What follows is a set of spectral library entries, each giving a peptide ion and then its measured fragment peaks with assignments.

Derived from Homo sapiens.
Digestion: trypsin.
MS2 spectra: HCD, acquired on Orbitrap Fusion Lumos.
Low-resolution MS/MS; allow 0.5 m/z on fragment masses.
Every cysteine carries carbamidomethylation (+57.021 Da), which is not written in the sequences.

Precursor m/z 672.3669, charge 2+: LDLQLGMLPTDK
120.04	12	?
129.07	16	y1-H2O
131.11	9	?
136.12	12	?
147.09	12	y1
159.05	10	?
169.08	12	?
175.09	9	?
183.08	12	?
185.09	10	?
187.07	9	?
199.17	21	?
201.13	21	a2
211.13	11	b2-H2O
227.18	22	?
228.15	9	?
229.10	37	b2
242.17	33	?
243.11	12	?
253.23	11	?
257.20	9	?
262.10	10	y2
268.11	8	?
283.14	9	?
314.19	14	a3
326.20	14	?
337.15	8	?
341.29	10	?
342.23	21	b3
355.13	16	?
357.12	21	?
359.23	14	?
383.17	11	?
412.21	10	?
413.19	11	?
427.16	9	?
442.23	18	a4 or y4-H2O
443.23	9	?
460.20	100	y4
461.20	14	y4 isotope
470.26	18	b4
492.93	10	?
497.24	8	?
498.26	9	?
555.26	10	y5-H2O or a5
571.01	10	?
573.27	23	y5
615.26	9	?
644.26	9	?
654.29	22	?
655.25	14	?
663.25	9	precursor-H2O++
761.41	68	y7
762.35	23	y7 isotope
819.28	9	?
847.46	10	?
874.41	61	y8
875.43	22	y8 isotope
889.37	9	?
985.54	15	?
1002.49	15	y9
1003.50	16	?
1004.40	11	?
1116.48	11	?
Match probability: 0.99

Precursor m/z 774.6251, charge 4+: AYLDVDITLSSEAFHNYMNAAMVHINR
175.14	22	y1
187.07	43	?
201.11	45	?
207.10	100	a2
215.10	32	?
229.05	24	?
235.09	58	b2
244.17	23	?
258.07	25	?
276.02	19	?
328.17	19	?
330.16	54	b3-H2O
330.91	36	?
348.15	19	b3
412.18	19	?
443.24	51	?
463.09	19	b4
471.40	25	?
480.18	21	?
508.16	19	?
526.29	23	?
539.27	49	y4
562.28	19	b5
580.11	24	?
628.80	22	?
638.30	28	y5
644.12	18	?
649.64	25	?
667.81	19	?
674.24	20	?
676.59	22	?
677.24	24	b6
694.07	19	?
718.43	18	?
726.57	25	?
730.44	31	?
738.67	28	?
739.43	27	?
746.30	20	?
756.32	24	?
757.21	43	?
765.55	24	?
769.39	60	y6
807.48	22	?
840.31	25	y7
878.62	19	y23+++
897.31	19	?
911.47	25	y8
969.20	26	?
995.71	18	?
1003.13	31	y17++
1008.41	20	?
1024.43	25	?
1025.45	23	?
1030.60	21	?
1038.52	24	?
1046.60	70	y18++
1047.36	31	?
1103.25	29	y19++
1115.55	19	?
1145.70	26	?
1153.71	83	y20++
1154.52	40	?
1267.88	28	y22++
Match probability: 0.99